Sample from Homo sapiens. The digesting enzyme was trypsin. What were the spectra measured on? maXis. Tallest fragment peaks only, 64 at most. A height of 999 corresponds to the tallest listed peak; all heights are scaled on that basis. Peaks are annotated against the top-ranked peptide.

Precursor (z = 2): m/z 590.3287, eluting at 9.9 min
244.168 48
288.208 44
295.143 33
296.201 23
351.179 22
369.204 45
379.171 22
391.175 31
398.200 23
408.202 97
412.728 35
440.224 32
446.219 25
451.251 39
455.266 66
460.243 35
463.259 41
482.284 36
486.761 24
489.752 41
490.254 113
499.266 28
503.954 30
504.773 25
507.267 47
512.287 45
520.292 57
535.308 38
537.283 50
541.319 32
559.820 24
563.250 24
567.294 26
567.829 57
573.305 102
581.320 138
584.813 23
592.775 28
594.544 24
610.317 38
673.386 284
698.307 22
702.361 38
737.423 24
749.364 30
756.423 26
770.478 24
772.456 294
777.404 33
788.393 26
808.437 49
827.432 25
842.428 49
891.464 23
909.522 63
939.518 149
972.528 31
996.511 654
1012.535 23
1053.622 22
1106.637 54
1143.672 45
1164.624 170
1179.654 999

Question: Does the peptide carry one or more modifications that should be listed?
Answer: Yes, the peptide bears carbamidomethylation on the N-terminus.

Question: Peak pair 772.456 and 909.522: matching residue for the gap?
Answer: A residue mass of 137.059, that of histidine (H), matches the observed gap of 137.066.

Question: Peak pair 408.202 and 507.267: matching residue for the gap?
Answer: That is a gap of 99.065, so it matches valine (V) (residue mass 99.068).

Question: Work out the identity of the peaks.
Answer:
y2	244.17
internal NHV	351.18
b3-NH3	391.18
b3	408.20
y8 2+	455.27
b8-NH3 2+	460.24
b4	507.27
y9 2+	512.29
prec-H2O 2+	581.32
y6	673.39
y7	772.46
b7	808.44
y8	909.52
prec	1179.65

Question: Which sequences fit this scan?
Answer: (cam)-VNHVTLSQPK
Confidence in the match: high, 85%
Competing matches: none found